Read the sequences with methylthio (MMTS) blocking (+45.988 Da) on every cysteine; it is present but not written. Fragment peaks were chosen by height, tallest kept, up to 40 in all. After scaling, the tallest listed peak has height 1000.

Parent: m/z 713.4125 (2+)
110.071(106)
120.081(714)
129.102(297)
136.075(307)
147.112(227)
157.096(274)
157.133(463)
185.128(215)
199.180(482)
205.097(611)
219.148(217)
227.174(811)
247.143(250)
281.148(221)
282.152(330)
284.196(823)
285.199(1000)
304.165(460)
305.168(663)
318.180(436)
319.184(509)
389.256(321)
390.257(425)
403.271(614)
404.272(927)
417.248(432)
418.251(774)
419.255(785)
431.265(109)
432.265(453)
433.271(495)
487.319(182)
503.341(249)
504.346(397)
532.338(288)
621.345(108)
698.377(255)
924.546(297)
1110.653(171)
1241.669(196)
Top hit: AIMSVLLHEALTK (0.90)
PTMs: none
Chemical formula: C64H112N16O18S
Calculated mass: 1424.8061 Da
Precursor error: +3.0 ppm
Neutral mass: 1424.810 Da
Fragment annotation:
110.071(106) "H immonium"
120.081(714) "unknown"
129.102(297) "y(1)-H2O"
136.075(307) "unknown"
147.112(227) "y(1)"
157.096(274) "unknown"
157.133(463) "a(2)"
185.128(215) "b(2)"
199.180(482) "unknown"
205.097(611) "unknown"
219.148(217) "unknown"
227.174(811) "unknown"
247.143(250) "unknown"
281.148(221) "unknown"
282.152(330) "unknown"
284.196(823) "unknown"
285.199(1000) "unknown"
304.165(460) "unknown"
305.168(663) "unknown"
318.180(436) "unknown"
319.184(509) "unknown"
389.256(321) "unknown"
390.257(425) "unknown"
403.271(614) "unknown"
404.272(927) "unknown"
417.248(432) "unknown"
418.251(774) "unknown"
419.255(785) "unknown"
431.265(109) "unknown"
432.265(453) "unknown"
433.271(495) "unknown"
487.319(182) "unknown"
503.341(249) "unknown"
504.346(397) "unknown"
532.338(288) "unknown"
621.345(108) "y(11)^2"
698.377(255) "y(6)"
924.546(297) "y(8)"
1110.653(171) "y(10)"
1241.669(196) "y(11)"

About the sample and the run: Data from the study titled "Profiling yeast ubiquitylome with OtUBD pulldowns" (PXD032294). The material is from Saccharomyces cerevisiae. The sample: material: whole cell lysate, affinity pulldown eluate; medium: YPD; time: mid-exponential phase. Digestion was done with trypsin. MS used: Q Exactive.